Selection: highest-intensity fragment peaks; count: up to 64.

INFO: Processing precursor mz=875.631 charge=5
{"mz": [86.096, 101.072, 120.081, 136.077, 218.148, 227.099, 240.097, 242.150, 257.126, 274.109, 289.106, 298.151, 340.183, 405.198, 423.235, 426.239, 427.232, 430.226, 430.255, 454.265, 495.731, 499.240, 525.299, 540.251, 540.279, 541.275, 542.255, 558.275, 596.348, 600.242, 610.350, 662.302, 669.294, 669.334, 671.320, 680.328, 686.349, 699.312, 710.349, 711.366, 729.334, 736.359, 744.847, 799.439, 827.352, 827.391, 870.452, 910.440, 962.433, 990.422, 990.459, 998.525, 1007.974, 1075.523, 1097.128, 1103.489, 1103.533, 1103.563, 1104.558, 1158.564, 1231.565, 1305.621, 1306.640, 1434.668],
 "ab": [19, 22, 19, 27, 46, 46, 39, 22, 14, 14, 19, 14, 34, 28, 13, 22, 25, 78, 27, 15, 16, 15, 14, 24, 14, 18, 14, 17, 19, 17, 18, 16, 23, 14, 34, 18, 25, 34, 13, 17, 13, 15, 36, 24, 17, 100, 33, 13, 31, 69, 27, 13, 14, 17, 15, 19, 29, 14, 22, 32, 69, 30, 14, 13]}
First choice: RGPEC(cam)VQYLQQEYLPSLQVAPEIIQEFC(cam)QALQQPDAK
How sure: 0.90
Formula: C193H301N51O61S2
Monoisotopic mass: 4373.1460 Da
Species: Homo sapiens
Observed mass: 4373.119 Da
Stretches of unproven order: R1-V6, Y13-Q25, P34-D35, A36-K37
Annotation:
y2 218.148
y4 430.226
y6 686.349
y7 799.439
y8 870.452
y9 998.525
y10 1158.564
y11 1305.621
y12 1434.668
b6 699.312
b7 827.391
b8 990.459
b8^2+ 495.731
b9 1103.533
b10 1231.565
b11^2+ 680.328
b12^2+ 744.847
y5-H2O 540.279
y8-NH3^2+ 427.232
b7-H2O^2+ 405.198
b11-H2O^2+ 671.320
int. LQ 242.150
int. QQ 257.126
int. PSLQV 525.299
immonium L/I 86.096
immonium Q 101.072
immonium F 120.081
immonium Y 136.077

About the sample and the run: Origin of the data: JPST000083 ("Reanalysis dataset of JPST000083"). The biological source of the sample is Homo sapiens. Sample conditions: strain: 414C2 induced pluripotent stem cell line; material: cells. The protease here was trypsin. Spectrometer: TripleTOF 5600.